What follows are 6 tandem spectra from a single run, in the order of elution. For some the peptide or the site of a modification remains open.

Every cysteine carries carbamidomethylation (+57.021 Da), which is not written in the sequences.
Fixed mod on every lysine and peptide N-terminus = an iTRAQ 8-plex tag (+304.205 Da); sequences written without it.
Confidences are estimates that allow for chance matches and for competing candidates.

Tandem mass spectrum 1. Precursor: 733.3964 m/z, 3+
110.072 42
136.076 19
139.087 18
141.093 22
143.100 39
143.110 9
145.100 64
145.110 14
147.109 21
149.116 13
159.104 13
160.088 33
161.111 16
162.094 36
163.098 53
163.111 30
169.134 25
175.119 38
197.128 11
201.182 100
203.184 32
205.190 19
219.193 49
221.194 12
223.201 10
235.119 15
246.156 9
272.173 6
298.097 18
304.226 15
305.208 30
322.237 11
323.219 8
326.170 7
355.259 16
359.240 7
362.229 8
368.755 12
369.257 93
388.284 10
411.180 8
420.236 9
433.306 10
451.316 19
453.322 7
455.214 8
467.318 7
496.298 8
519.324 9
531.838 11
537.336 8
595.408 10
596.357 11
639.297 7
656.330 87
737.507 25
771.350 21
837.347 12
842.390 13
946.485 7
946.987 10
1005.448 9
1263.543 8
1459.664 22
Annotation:
imm H	110.072
imm Y	136.076
y1	175.119
y2	246.156
intact tag	305.208
internal PVE	326.170
y3	359.240
b1^2	369.257
internal CHL	411.180
internal PVEE	455.214
b3^2	467.318
y4	496.298
b4^2	531.838
b5^2	596.357
y5-NH3	639.297
y5	656.330
b1	737.507
y6	771.350
y7	842.390
y8	1005.448
y10	1263.543
y12	1459.664
Interpretation: KPVEEYAN(deam)CHLAR isolated at M+2
Certainty: 90%
From protein: Serotransferrin (TF, P02787)
Position in protein: 588-600
Neutral mass: 2197.167 Da (M+2 peak)

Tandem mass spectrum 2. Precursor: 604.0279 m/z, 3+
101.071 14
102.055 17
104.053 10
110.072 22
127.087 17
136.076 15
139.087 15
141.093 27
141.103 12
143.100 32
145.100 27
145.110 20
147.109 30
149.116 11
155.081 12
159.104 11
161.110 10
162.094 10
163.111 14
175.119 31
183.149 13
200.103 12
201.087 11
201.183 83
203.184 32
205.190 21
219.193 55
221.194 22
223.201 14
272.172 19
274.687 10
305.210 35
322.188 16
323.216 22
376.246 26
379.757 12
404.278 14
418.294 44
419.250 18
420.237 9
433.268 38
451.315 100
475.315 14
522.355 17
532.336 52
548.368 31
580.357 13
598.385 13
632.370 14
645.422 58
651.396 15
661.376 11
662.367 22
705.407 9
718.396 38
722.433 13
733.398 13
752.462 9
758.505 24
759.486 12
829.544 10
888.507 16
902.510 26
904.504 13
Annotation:
imm Q	101.071
imm E	102.055
intact tag	305.210
b1	433.268
y1	451.315
b2	532.336
y2	580.357
b3	645.422
y3	651.396
b4	758.505
b5	829.544
Interpretation: QVLLAQAEAEK isolated at M+2
Certainty: 95%
From protein: Flotillin-2 (FLOT2, Q14254)
Position in protein: 308-318
Neutral mass: 1809.062 Da (M+2 peak)

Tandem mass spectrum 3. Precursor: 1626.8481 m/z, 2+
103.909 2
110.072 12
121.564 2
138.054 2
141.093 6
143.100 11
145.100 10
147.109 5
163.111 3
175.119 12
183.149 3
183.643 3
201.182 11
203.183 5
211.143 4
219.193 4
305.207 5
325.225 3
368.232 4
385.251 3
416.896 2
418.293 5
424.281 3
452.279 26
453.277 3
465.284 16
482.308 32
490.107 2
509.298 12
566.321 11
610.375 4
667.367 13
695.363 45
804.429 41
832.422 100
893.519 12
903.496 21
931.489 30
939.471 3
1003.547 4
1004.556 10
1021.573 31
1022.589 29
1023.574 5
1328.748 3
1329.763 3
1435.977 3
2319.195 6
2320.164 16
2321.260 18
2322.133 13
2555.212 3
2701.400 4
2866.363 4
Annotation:
imm H	110.072
y1	175.119
internal PL-CO	183.149
internal PL	211.143
y3	385.251
a1	424.281
b1	452.279
y4-NH3	465.284
y4	482.308
b2	509.298
b3	566.321
a4	667.367
b4	695.363
a5	804.429
b5	832.422
y8	893.519
a6	903.496
b6	931.489
y9-NH3	1004.556
y9	1021.573
y22	2319.195
Interpretation: FGGEHVPNSPFQVTALAGDQPSVQPPLR isolated at M+3
Certainty: 75%
Other possibilities: FGGEHVPN(deam)SPFQVTALAGDQPSVQPPLR isolated at M+2 (prob. 10%)
Either deamidation, or the instrument picked a heavier isotope.
From protein: Filamin-A (FLNA, P21333)
Position in protein: 1726-1753
Neutral mass: 3251.682 Da (M+3 peak)

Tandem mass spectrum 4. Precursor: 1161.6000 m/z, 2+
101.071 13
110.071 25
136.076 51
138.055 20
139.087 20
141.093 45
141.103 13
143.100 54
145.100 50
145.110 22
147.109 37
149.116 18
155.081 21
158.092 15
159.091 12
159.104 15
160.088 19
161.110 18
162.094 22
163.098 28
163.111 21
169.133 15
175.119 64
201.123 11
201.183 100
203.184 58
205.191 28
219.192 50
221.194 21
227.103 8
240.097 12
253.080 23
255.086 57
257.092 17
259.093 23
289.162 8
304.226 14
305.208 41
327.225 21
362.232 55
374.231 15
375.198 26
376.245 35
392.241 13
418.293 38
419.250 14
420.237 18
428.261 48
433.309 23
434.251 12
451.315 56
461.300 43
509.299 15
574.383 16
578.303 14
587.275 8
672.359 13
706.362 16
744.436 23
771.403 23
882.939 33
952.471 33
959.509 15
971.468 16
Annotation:
imm Y	136.076
y1-NH3	158.092
y1	175.119
intact tag	305.208
b1	362.232
y3	375.198
a2	433.309
b2	461.300
b3	574.383
y5	587.275
y7	771.403
y18-NH3^2	971.468
Interpretation: GVLTGPEYEALDALPDAER isolated at M+2
Certainty: 70%
Neutral mass: 2321.185 Da (M+2 peak)

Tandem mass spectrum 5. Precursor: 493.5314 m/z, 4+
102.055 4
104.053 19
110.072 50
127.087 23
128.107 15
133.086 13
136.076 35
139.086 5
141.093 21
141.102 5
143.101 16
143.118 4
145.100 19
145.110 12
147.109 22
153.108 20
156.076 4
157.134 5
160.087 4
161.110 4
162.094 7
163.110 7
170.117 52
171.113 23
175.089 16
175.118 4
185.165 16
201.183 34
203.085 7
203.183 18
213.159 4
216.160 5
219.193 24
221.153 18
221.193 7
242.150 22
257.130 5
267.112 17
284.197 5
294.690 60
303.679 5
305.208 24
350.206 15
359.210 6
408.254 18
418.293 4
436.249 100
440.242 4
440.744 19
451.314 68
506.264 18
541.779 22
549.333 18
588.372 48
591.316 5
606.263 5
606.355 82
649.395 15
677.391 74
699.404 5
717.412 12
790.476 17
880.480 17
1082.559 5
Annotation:
imm E	102.055
imm M	104.053
imm H	110.072
imm Y	136.076
internal LG-CO	143.118
internal LG	171.113
internal AM-CO	175.089
internal LV-CO	185.165
internal AM	203.085
internal LV	213.159
internal LGA	242.150
internal ALV	284.197
y2^2	294.690
intact tag	305.208
y3-H2O^2	350.206
y3^2	359.210
a1	408.254
b1	436.249
y4^2	440.744
y1	451.314
y5^2	506.264
y6^2	541.779
b2	549.333
y2	588.372
y7^2	591.316
b3	606.355
a4	649.395
b4	677.391
y3-H2O	699.404
y3	717.412
b5	790.476
y4	880.480
y6	1082.559
Interpretation: MLGALVAMYEHK
Certainty: 99%
From protein: Glucose-6-phosphate isomerase (GPI, P06744)
Position in protein: 486-497
Neutral mass: 1970.096 Da
Cleavage: one end was not made by the enzyme

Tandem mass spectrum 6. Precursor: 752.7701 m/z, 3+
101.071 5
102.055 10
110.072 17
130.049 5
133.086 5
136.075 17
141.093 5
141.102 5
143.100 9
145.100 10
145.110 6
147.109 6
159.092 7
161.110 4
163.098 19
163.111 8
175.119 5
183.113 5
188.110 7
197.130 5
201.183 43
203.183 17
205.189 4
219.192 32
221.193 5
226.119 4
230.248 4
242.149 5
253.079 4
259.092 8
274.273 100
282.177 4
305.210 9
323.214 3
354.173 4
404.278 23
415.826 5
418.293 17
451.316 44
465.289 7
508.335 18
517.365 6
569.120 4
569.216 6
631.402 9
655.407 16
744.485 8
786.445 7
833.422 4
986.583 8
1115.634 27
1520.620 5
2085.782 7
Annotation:
imm Q	101.071
imm E	102.055
intact tag	305.210
b1	404.278
y1	451.316
y2	508.335
b2	517.365
b3	631.402
y3	655.407
b4	744.485
y4	786.445
b7	986.583
b8	1115.634
Interpretation: VLNLNAGEILQMFGK isolated at M+1
Certainty: 98%
From protein: Guanylate cyclase soluble subunit beta-1 (GUCY1B1, Q02153)
Position in protein: 58-72
Neutral mass: 2255.288 Da (M+1 peak)

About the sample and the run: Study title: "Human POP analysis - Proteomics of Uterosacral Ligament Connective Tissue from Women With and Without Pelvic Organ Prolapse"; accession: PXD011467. The sample comes from Homo sapiens. Sample details: material: uterosacral ligament connective tissue. Enzyme used for proteolysis: trypsin. The mass spectrometer was Q Exactive.